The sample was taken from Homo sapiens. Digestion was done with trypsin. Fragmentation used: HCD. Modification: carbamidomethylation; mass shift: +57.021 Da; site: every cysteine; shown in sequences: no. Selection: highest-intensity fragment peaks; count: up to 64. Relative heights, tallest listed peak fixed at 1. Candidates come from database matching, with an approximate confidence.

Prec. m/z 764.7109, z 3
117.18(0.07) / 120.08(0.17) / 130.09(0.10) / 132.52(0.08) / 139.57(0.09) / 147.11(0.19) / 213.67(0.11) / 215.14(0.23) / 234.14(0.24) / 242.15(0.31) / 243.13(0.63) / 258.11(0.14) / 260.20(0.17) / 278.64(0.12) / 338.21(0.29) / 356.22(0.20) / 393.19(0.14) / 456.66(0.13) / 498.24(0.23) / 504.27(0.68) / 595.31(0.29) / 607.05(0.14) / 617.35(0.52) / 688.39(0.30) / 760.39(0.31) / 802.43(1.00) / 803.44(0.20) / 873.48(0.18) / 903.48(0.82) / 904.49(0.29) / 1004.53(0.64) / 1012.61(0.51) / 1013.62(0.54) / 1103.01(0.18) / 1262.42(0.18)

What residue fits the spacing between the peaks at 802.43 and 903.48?
The gap equals 101.05 and corresponds to threonine (T), which has a residue mass of 101.05.

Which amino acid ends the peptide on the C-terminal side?
Lysine, K.

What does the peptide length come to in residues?
The peptide is 20 residues long.

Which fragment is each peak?
147.11,y_1
260.20,y_2
504.27,y_4
617.35,y_5
688.39,y_6
802.43,y_7
903.48,y_8
1004.53,y_9
595.31,y_11^2
243.13,b_2
356.22,b_3
760.39,b_6
873.48,b_7
130.09,y_1-NH3
338.21,b_3-H2O
215.14,a_2
242.15,int. LQ
258.11,int. QE
120.08,imm(F)

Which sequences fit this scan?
{"ELLQEFIDDNATTNAIDELK": 0.99}